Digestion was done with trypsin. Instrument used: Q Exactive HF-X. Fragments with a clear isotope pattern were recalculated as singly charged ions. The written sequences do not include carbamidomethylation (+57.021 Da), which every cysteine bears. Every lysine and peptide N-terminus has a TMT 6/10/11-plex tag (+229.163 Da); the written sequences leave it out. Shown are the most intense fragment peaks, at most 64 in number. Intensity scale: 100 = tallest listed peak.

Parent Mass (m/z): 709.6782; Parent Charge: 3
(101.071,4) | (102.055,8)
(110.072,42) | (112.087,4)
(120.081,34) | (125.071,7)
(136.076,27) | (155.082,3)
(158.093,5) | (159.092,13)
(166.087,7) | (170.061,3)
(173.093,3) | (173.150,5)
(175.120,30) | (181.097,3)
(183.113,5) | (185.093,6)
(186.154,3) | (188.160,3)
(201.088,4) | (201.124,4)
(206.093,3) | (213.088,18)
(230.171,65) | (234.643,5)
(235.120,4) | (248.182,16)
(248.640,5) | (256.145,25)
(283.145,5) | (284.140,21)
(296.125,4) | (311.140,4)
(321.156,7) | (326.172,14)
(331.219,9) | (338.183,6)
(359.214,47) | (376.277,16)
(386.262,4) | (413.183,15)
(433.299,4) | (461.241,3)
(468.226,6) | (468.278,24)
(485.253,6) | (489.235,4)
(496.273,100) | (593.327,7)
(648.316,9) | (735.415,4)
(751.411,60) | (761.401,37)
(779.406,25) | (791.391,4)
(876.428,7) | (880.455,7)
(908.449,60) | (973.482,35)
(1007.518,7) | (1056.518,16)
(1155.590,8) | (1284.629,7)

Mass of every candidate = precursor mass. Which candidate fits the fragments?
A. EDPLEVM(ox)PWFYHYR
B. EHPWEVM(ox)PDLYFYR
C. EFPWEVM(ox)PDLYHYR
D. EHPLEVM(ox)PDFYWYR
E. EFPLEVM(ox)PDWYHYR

Option B, EHPWEVM(ox)PDLYFYR. Compare the matched b and y ions: 3 for A, 14 for B, 3 for C, 6 for D and 3 for E.

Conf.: very high
Peaks accounted for: 175.120 is y1 +R, 338.183 is y2 +Y, 485.253 is y3 +F, 648.316 is y4 +Y, 761.401 is y5 +L, 876.428 is y6 +D, 973.482 is y7 +P, 359.214 is b1 +E, 496.273 is b2 +H, 248.640 is b2^2, 593.327 is b3 +P, 779.406 is b4 +W, 908.449 is b5 +E, 1007.518 is b6 +V, 158.093 is y1-NH3, 321.156 is y2-NH3, 468.226 is y3-NH3, 1056.518 is y8-CH4SO, 1155.590 is y9-CH4SO, 1284.629 is y10-CH4SO, 331.219 is a1, 468.278 is a2, 751.411 is a4, 880.455 is a5, 185.093 is int. PD-CO, 213.088 is int. PD, 235.120 is int. HP, 256.145 is int. PW-CO, 283.145 is int. YF-CO, 284.140 is int. PW, 311.140 is int. YF, 326.172 is int. PDL, 413.183 is int. PWE, 489.235 is int. PDLY, 102.055 is immonium E, 110.072 is immonium H, 112.087 is immonium R-NH3, 120.081 is immonium F, 136.076 is immonium Y, 159.092 is immonium W, 230.171 is tag ion